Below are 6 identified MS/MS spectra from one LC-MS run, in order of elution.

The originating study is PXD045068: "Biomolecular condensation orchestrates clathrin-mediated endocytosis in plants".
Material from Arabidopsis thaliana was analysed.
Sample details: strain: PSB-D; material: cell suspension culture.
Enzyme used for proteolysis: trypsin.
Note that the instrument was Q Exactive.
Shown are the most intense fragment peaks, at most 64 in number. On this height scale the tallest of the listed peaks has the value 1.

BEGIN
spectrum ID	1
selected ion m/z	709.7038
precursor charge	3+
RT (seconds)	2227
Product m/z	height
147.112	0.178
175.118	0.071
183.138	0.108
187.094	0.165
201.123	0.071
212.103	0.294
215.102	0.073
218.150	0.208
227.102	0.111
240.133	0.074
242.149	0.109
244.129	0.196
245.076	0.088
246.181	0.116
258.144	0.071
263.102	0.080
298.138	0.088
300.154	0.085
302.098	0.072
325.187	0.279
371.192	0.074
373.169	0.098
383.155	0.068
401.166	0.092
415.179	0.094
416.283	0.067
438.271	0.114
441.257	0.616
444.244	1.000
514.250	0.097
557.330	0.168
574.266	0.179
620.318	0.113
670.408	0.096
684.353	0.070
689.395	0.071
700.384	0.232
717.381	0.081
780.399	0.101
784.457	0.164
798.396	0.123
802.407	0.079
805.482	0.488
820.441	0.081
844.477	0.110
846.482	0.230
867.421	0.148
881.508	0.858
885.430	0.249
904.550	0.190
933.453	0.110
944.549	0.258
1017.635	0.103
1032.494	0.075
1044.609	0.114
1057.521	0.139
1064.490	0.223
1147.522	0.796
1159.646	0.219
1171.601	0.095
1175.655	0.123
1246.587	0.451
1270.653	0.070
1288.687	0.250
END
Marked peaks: {"y(1) +K": 147.112, "y(2) +A": 218.150, "y(4) +PE": 444.244, "y(5) +I": 557.330, "y(6) +I": 670.408, "y(7) +N": 784.457, "y(8) +P": 881.508, "y(8) 2+": 441.257, "b(6)": 684.353, "b(7) 2+ +G": 371.192, "b(8) +G": 798.396, "b(9) +S": 885.430, "b(10) +F": 1032.494, "b(11) +D": 1147.522, "b(11) 2+": 574.266, "b(12) +V": 1246.587, "y(2)-NH3": 201.123, "b(9)-H2O": 867.421, "internal PN": 212.103, "internal DV": 215.102, "internal PE": 227.102, "internal DE": 245.076, "internal FD": 263.102, "internal PEA": 298.138, "internal PNI": 325.187, "internal PNII": 438.271}
Best candidate: KPIDETGGSFDVPNIIPEAK, 99%

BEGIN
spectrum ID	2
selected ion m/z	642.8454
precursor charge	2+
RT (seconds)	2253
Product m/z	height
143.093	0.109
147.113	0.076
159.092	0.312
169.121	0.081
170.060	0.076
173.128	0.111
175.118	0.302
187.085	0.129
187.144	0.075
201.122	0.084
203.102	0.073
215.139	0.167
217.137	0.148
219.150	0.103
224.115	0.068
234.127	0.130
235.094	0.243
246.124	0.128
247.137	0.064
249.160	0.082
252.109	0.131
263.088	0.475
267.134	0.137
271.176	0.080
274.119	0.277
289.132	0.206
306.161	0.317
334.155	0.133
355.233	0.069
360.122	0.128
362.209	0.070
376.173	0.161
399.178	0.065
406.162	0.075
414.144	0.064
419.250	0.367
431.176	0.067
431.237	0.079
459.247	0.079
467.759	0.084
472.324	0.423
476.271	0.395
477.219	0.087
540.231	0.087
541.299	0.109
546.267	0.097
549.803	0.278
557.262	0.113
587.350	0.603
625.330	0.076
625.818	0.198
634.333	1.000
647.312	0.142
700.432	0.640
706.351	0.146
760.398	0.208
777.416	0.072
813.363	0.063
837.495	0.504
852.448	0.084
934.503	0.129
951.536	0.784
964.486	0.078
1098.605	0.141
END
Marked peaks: {"y(1) +R": 175.118, "y(4) +ALL": 472.324, "y(5) +D": 587.350, "y(6) +I": 700.432, "y(7) +H": 837.495, "y(7) 2+": 419.250, "y(8) +N": 951.536, "y(8) 2+": 476.271, "y(9) +F": 1098.605, "y(9) 2+": 549.803, "b(2) +WF": 334.155, "b(6)": 813.363, "y(2)-NH3": 271.176, "y(8)-NH3": 934.503, "y(8)-NH3 2+": 467.759, "y(9)-NH3 2+": 541.299, "b(3)-NH3": 431.176, "a(2)": 306.161, "parent-NH3 2+": 634.333, "internal NH-CO": 224.115, "internal NH": 252.109, "internal FNH": 399.178, "immonium W": 159.092}
Best candidate: WFNHIDALLR, 99%

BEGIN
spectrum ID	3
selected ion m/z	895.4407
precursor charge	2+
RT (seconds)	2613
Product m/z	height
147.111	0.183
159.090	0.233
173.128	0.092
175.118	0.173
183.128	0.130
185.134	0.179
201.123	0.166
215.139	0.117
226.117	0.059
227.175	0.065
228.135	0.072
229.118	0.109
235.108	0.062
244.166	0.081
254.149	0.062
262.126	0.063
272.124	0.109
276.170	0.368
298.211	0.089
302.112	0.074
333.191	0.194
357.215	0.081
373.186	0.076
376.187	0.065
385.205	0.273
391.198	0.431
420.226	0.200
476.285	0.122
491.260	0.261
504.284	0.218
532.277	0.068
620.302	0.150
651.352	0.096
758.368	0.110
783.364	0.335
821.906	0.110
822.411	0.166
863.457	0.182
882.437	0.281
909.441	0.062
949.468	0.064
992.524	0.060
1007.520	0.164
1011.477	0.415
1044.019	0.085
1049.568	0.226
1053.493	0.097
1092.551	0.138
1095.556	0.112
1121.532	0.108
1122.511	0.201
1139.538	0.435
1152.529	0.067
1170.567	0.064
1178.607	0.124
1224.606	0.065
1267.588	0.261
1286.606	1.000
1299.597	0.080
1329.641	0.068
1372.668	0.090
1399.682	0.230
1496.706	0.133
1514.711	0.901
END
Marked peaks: {"y(1) +K": 147.111, "y(2) +W": 333.191, "y(3) +S": 420.226, "y(4) +A": 491.260, "y(5) +E": 620.302, "y(6) +Y": 783.364, "y(7) +V": 882.437, "y(8) +E": 1011.477, "y(9) +Q": 1139.538, "y(10) +F": 1286.606, "y(11) +I": 1399.682, "y(12) +D": 1514.711, "y(13) 2+ +K": 821.906, "b(2) +FK": 276.170, "b(3) +D": 391.198, "b(4) +I": 504.284, "b(5) +F": 651.352, "b(8) +QEV": 1007.520, "b(9) +Y": 1170.567, "y(9)-H2O": 1121.532, "y(9)-NH3": 1122.511, "y(12)-H2O": 1496.706, "b(3)-H2O": 373.186, "a(4)": 476.285, "internal DI-CO": 201.123, "internal DI": 229.118, "internal KDI": 357.215, "internal DIF": 376.187, "immonium W": 159.090, "y(13) 2+ isotope": 822.411}
Best candidate: FKDIFQEVYEASWK, 99%

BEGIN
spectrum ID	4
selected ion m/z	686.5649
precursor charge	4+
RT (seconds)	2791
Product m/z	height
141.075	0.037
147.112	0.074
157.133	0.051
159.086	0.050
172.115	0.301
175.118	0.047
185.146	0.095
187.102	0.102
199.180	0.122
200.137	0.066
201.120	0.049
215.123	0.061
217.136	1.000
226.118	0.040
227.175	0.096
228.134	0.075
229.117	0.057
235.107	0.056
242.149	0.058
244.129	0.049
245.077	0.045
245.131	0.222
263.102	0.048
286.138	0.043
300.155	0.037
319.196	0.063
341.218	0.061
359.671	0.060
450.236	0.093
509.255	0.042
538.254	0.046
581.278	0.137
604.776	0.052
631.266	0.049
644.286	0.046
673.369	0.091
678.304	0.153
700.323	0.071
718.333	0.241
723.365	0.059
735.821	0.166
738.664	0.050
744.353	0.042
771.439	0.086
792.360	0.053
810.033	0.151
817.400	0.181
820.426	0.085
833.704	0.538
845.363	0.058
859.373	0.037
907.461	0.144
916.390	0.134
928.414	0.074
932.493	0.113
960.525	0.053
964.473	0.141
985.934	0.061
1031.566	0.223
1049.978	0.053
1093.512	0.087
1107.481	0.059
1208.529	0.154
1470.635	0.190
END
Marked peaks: {"y(1) +K": 147.112, "y(3) +TA": 319.196, "y(4) +M": 450.236, "y(5) +M": 581.278, "y(6) +H": 718.333, "y(6) 2+": 359.671, "y(7) +V": 817.400, "y(8) +F": 964.473, "y(9) +E": 1093.512, "y(10) +D": 1208.529, "y(10) 2+": 604.776, "y(11) 2+ +F": 678.304, "y(12) +D": 1470.635, "y(12) 2+": 735.821, "y(13) 2+ +I": 792.360, "y(17) 2+": 928.414, "y(18) 2+ +D": 985.934, "y(19) 2+ +K": 1049.978, "y(19) 3+": 700.323, "y(20) 2+ +D": 1107.481, "y(20) 3+": 738.664, "y(22) 3+ +DV": 810.033, "y(23) 3+ +A": 833.704, "b(2) +MI": 245.131, "y(2)-H2O": 200.137, "y(2)-NH3": 201.120, "y(9)-H2O 2+": 538.254, "a(2)": 217.136, "internal ID": 229.117, "internal DF-CO": 235.107, "internal GAI": 242.149, "internal DK": 244.129, "internal DE": 245.077, "internal DF": 263.102, "internal ADV": 286.138, "internal IAD": 300.155}
Best candidate: MIADVDKDGSGAIDFDEFVHMMTAK, 99%

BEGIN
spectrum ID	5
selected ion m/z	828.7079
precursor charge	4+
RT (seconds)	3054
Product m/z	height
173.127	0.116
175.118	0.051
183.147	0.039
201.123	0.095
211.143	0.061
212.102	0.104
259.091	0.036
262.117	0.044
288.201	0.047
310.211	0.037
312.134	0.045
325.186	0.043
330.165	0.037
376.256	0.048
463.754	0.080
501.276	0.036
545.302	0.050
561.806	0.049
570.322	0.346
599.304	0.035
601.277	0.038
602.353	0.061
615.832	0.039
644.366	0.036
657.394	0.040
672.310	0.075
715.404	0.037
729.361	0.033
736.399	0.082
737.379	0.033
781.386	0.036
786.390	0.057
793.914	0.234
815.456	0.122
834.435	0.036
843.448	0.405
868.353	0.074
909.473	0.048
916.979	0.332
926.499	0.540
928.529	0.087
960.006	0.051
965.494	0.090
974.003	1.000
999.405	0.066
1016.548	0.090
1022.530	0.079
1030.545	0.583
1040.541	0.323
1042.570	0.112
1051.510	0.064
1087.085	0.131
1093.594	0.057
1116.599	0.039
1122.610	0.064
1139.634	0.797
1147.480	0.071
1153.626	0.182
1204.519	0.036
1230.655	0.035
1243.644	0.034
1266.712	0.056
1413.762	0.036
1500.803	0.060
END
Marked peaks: {"y(5)": 602.353, "y(7) +NV": 815.456, "y(10) +PNL": 1139.634, "y(10) 2+": 570.322, "b(2) +LP": 211.143, "b(9)": 1093.594, "b(10) +H": 1230.655, "b(10) 2+": 615.832, "b(12) 2+ +LQ": 736.399, "b(13) 2+ +D": 793.914, "b(14) 2+ +V": 843.448, "b(15) 2+ +F": 916.979, "b(16) 2+ +N": 974.003, "b(17) 2+ +L": 1030.545, "b(18) 2+ +L": 1087.085, "y(10)-NH3": 1122.610, "y(10)-NH3 2+": 561.806, "b(14)-H2O 2+": 834.435, "b(16)-NH3 2+": 965.494, "a(2)": 183.147, "internal PN": 212.102, "internal FN": 262.117, "internal PLN": 325.186}
Best candidate: LPLNHEILYHLQDVFNLLPNLNVNELVK, 99%

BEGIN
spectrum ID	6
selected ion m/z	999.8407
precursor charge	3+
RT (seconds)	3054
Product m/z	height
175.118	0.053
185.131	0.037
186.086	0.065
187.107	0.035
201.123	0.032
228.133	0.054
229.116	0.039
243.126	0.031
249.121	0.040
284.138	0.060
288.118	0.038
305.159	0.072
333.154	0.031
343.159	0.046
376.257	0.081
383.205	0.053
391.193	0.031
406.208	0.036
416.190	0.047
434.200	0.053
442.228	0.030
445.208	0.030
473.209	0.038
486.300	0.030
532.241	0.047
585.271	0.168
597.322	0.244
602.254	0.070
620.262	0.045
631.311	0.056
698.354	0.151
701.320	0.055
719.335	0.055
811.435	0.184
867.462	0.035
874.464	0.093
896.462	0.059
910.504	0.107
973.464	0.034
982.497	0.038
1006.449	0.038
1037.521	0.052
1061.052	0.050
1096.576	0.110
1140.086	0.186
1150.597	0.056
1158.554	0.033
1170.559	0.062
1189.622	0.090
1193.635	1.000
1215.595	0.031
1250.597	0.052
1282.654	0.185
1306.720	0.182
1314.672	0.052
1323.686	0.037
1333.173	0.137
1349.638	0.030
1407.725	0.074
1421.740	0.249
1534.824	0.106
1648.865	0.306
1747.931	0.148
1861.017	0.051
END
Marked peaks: {"y(1) +R": 175.118, "y(3) +SE": 391.193, "y(5) +GH": 585.271, "y(6) +L": 698.354, "y(7) +I": 811.435, "y(8) +V": 910.504, "y(9) +W": 1096.576, "y(10) +P": 1193.635, "y(10) 2+": 597.322, "y(11) +I": 1306.720, "y(12) +D": 1421.740, "y(13) +L": 1534.824, "y(14) +N": 1648.865, "y(15) +V": 1747.931, "y(15) 2+": 874.464, "y(16) +L": 1861.017, "y(18) 2+ +EM": 1061.052, "y(20) 2+ +SA": 1140.086, "y(21) 2+ +V": 1189.622, "y(23) 2+ +GE": 1282.654, "y(24) 2+ +T": 1333.173, "b(3) +GGA": 186.086, "b(4) +F": 333.154, "b(5) +T": 434.200, "b(7) +GE": 620.262, "b(8) +V": 719.335, "b(11) +SAE": 1006.449, "b(14) +MLV": 1349.638, "y(5)-H2O 2+": 284.138, "b(5)-H2O": 416.190, "b(6)-H2O": 473.209, "b(7)-H2O": 602.254, "b(8)-H2O": 701.320, "a(4)": 305.159, "a(5)": 406.208, "internal VS": 187.107, "internal EV-CO": 201.123, "internal NL": 228.133, "internal EV": 229.116, "internal FT": 249.121, "internal TGE": 288.118, "internal NLD": 343.159, "internal PWV": 383.205, "internal VNLD": 442.228, "internal AEML": 445.208}
Best candidate: GGAFTGEVSAEMLVNLDIPWVILGHSER, 99%